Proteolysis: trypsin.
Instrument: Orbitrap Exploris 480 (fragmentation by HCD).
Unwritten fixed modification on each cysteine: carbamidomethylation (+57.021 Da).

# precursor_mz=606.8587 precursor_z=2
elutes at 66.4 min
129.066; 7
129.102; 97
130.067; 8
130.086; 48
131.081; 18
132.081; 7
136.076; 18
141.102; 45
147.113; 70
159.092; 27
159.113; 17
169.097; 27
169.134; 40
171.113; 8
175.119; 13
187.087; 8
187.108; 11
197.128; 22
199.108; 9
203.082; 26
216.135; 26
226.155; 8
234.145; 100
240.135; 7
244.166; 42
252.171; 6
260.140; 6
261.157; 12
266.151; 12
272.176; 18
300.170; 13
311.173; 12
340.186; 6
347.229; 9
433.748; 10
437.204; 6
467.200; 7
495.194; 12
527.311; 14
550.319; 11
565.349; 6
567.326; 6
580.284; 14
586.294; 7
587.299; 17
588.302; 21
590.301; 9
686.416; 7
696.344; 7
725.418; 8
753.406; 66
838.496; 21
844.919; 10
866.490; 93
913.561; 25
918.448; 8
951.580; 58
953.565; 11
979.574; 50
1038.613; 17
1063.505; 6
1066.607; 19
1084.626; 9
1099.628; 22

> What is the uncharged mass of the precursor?
1211.703 Da, from (m/z − 1.00728) × 2.

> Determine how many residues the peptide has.
The peptide is 10 residues long.

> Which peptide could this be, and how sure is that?
IWARPELISK (confidence 0.99)

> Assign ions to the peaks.
129.102 -> y1-H2O | 130.086 -> y1-NH3 | 147.113 -> y1 | 159.092 -> Imm-W | 216.135 -> y2-H2O | 234.145 -> y2 | 272.176 -> a2 | 300.170 -> b2 | 340.186 -> internal PEL | 347.229 -> y3 | 433.748 -> b7++ | 527.311 -> b4 | 550.319 -> y9++ | 686.416 -> y6 | 753.406 -> b6 | 838.496 -> a7 | 866.490 -> b7 | 951.580 -> a8 | 979.574 -> b8 | 1038.613 -> a9 | 1066.607 -> b9 | 1099.628 -> y9

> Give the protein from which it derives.
Uncharacterized protein (A0A8R2C9S3), residues 395 to 404; it is shared, with other genes numbering 2.

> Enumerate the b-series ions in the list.
b2, b4, b6, b7, b8 and b9.

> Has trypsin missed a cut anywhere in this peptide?
Zero missed sites.

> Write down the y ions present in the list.
y1, y2, y3, y6 and y9.